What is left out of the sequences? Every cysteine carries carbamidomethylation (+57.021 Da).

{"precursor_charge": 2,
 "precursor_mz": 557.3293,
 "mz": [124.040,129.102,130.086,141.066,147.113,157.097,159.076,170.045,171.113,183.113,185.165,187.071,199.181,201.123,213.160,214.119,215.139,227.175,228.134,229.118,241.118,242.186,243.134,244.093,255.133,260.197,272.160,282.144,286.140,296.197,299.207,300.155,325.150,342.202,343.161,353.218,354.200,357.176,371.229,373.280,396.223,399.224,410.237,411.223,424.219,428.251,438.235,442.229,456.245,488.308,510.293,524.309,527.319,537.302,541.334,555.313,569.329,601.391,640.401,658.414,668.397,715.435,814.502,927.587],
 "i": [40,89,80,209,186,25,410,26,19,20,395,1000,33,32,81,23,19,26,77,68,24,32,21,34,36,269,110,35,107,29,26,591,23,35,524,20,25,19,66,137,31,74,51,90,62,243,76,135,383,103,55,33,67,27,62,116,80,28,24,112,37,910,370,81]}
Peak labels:
  147.11 y1 +K
  260.20 y2 +I
  373.28 y3 +I
  488.31 y4 +D
  601.39 y5 +L
  658.41 y6 +G
  715.44 y7 +G
  814.50 y8 +V
  927.59 y9 +L
  187.07 b2 +GE
  300.16 b3 +L
  399.22 b4 +V
  456.25 b5 +G
  129.10 y1-H2O
  130.09 y1-NH3
  242.19 y2-H2O
  640.40 y6-H2O
  282.14 b3-H2O
  438.24 b5-H2O
  159.08 a2
  272.16 a3
  371.23 a4
  428.25 a5
  157.10 internal VG
  171.11 internal GL
  185.17 internal LV-CO
  199.18 internal II-CO
  201.12 internal LD-CO
  213.16 internal LV
  214.12 internal VGG
  215.14 internal EL-CO
  227.18 internal II
  228.13 internal GGL
  229.12 internal LD
  243.13 internal EL
  286.14 internal GLD
  342.20 internal ELV
  343.16 internal GGLD
Likeliest peptide: GELVGGLDIIK (confidence 99%)
Mods: none | Calculated monoisotopic mass: 1112.6441 Da | Share of listed intensity explained: 83% | Neutral mass: 1112.644 Da

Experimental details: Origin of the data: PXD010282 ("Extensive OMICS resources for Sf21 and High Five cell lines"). The study covers Spodoptera frugiperda and Trichoplusia ni. The sample: strain: Sf21; material: cells; extract: tryptic peptides, high pH reversed-phase prefractionated; method: MaxQuant Andromeda peak list, HCD FTMS. Digested with trypsin. Processing: isotope clusters collapsed and converted to charge 1; other peaks left as measured.